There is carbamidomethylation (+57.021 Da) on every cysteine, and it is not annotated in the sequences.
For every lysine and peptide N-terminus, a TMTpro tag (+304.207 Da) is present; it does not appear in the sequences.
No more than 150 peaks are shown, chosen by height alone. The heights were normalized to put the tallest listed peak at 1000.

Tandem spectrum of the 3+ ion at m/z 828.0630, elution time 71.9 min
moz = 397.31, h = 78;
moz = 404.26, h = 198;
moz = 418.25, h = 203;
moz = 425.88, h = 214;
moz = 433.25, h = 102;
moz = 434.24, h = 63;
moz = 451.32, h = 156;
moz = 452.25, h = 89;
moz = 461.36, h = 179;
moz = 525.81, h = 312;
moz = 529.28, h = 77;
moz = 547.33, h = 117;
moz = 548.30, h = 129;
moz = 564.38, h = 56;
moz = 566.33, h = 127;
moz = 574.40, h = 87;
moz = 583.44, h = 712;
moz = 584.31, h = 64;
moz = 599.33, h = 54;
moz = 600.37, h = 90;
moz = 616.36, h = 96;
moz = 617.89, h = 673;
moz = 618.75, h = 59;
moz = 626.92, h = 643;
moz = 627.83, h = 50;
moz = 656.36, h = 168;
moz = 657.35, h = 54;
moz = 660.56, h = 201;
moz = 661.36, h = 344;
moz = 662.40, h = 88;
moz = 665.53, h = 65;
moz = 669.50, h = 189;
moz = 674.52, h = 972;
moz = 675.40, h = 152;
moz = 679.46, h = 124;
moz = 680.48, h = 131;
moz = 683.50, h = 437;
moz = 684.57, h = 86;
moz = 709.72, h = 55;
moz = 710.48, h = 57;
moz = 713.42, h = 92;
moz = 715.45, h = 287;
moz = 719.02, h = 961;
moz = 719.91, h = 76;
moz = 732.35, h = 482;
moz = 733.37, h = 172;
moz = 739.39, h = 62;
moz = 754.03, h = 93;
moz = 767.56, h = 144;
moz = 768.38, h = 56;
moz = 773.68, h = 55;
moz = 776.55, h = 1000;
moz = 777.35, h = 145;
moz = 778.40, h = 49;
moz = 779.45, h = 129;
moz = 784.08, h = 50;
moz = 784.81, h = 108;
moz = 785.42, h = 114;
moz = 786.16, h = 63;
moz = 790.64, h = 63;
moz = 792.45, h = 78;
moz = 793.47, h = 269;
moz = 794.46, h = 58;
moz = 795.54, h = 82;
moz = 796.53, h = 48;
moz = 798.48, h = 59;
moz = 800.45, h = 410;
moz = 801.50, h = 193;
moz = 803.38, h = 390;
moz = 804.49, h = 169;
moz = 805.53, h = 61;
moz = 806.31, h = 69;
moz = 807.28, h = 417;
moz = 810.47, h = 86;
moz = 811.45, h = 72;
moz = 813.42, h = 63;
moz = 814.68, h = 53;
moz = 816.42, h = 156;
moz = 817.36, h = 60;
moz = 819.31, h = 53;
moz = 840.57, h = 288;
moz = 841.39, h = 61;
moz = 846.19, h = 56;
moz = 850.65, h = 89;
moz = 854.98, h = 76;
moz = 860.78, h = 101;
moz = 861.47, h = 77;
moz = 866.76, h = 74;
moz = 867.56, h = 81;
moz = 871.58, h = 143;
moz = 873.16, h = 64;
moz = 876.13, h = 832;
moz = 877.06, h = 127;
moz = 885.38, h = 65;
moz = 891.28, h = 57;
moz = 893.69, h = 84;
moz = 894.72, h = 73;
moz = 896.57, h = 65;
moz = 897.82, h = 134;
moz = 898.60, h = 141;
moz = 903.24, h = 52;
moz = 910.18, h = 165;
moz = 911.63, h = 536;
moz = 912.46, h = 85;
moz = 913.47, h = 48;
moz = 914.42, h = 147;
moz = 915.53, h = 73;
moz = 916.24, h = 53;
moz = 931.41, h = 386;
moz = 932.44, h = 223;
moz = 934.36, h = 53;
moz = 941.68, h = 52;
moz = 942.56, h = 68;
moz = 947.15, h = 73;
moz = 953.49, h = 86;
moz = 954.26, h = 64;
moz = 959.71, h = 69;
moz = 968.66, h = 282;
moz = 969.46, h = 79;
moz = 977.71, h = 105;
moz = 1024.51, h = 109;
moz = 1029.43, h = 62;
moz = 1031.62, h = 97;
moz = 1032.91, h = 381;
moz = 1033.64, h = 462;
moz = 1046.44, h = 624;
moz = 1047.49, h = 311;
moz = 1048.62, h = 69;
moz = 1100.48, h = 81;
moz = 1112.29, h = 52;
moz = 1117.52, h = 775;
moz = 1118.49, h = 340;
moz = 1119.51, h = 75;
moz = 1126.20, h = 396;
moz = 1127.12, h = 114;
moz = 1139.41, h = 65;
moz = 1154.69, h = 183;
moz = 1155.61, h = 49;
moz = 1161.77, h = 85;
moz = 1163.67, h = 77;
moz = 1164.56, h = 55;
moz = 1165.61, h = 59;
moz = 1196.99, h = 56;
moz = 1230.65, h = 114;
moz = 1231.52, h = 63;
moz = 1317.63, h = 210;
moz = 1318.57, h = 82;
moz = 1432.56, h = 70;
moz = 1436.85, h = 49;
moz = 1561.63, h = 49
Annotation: y3 = 418.25, b5^2+ = 425.88, b6^2+ = 461.36, b7^2+ = 525.81, y4-H2O = 529.28, y4 = 547.33, b8^2+ = 583.44, b2 = 599.33, b9^2+ = 626.92, b3 = 656.36, b3 M+1 = 657.35, y5 = 661.36, y5 M+1 = 662.40, b10-H2O^2+ = 674.52, b10^2+ = 683.50, b11^2+ = 719.02, y6 = 732.35, y6 M+1 = 733.37, b12-H2O^2+ = 767.56, b12^2+ = 776.55, b4 = 793.47, b4 M+1 = 794.46, y7 = 803.38, y7 M+1 = 804.49, b13^2+ = 840.57, b14^2+ = 876.13, b15^2+ = 911.63, y8 = 931.41, y8 M+1 = 932.44, y18^2+ = 942.56, b16^2+ = 968.66, y9-NH3 = 1029.43, b17^2+ = 1032.91, y9 = 1046.44, y9 M+1 = 1047.49, y10-NH3 = 1100.48, y10 = 1117.52, y10 M+1 = 1118.49, b18^2+ = 1126.20, b19^2+ = 1154.69, b8 = 1165.61, y11 = 1230.65, y11 M+1 = 1231.52, y12 = 1317.63, y12 M+1 = 1318.57, y13 = 1432.56, b11 = 1436.85, y14 = 1561.63
Rank 1: FFGHGAEDSLADQAANEWGR (confidence 99%)
Mods: only the fixed ones
Formula: C103[13C]7H157N29[15N]2O35
Error: +1.5 ppm
Bond coverage: 18 of 19
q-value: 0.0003
From protein: Serum amyloid A-1 protein (SAA1, P0DJI8)
Protein's organism: Homo sapiens
Measured neutral mass: 2481.167 Da

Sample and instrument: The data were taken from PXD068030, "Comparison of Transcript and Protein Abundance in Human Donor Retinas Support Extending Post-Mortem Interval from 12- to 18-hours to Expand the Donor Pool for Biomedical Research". The biological material was derived from Homo sapiens. The digesting enzyme was trypsin. Mass spectrometer Orbitrap Eclipse, fragmentation CID. Expect fragment mass errors of up to 0.5 m/z.